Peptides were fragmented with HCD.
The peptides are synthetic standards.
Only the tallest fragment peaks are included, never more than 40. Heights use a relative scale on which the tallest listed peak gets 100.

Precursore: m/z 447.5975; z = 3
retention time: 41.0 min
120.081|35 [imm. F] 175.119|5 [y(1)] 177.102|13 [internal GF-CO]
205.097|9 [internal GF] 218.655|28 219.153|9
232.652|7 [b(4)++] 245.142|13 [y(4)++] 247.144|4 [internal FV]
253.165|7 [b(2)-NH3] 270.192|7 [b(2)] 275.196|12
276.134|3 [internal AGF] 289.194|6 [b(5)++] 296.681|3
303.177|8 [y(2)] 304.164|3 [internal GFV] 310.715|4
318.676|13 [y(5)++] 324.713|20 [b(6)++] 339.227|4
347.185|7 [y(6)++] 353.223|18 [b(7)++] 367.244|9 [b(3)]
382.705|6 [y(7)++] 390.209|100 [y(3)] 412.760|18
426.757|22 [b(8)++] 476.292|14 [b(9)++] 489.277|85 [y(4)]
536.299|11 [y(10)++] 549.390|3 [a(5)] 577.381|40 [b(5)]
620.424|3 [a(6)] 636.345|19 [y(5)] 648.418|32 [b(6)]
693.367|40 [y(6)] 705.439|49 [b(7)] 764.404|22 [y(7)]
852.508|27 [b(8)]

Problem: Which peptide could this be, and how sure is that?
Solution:
1) LRPPLAGFVSQR (confidence 0.99)